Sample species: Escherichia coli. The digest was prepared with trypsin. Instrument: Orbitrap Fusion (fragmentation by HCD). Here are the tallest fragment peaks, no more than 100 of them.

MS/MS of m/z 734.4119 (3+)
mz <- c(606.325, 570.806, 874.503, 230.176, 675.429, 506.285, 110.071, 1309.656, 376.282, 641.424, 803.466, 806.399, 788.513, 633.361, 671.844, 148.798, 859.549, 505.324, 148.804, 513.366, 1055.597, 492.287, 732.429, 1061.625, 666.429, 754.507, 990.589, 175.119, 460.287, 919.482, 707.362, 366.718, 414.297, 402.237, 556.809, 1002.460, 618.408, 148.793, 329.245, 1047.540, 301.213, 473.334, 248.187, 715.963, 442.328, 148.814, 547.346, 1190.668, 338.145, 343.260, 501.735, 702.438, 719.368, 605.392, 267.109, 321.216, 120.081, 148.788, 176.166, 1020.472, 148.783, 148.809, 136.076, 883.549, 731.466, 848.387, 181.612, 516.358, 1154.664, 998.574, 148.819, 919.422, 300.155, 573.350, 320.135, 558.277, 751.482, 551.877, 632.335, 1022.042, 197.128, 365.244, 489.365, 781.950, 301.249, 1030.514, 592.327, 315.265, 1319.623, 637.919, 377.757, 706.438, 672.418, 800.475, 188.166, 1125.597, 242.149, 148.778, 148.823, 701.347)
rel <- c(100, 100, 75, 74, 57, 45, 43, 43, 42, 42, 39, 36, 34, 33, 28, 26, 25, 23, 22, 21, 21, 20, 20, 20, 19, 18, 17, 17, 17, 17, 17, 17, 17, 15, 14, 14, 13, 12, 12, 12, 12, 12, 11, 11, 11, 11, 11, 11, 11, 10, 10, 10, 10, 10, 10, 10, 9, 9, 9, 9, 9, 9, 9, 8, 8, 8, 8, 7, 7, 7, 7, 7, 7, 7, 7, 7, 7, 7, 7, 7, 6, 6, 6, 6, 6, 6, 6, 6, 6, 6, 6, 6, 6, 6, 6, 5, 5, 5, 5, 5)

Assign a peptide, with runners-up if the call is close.
(tmt)-AFGQVAAHEAMALGIEK(tmt), probability 99%

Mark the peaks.
b10 2+ (606.325) | b9 2+ (570.806) | b7 (874.503) | y4 (675.429) | b8 2+ (506.285) | H immonium (110.071) | y1 (376.282) | b6 (803.466) | y5 (788.513) | b4 (633.361) | b11 2+ (671.844) | y6 (859.549) | y2 (505.324) | b5 (732.429) | y8 (1061.625) | y7 (990.589) | b12 2+ (707.362) | y3 (618.408) | b1 (301.213) | y9 (1190.668) | AHE internal (338.145) | HE internal (267.109) | F immonium (120.081) | GIE internal (300.155) | AHE-H2O internal (320.135) | VAA internal (242.149)

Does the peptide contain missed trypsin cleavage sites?
None present.

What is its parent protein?
Hydroxycarboxylate dehydrogenase B (hcxB, P58409), residues 88 to 104; it is shared, with other genes numbering 1.

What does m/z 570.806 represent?
m/z 570.806 represents b9 2+, namely the first 9 residues (AFGQVAAHE), charge 2+.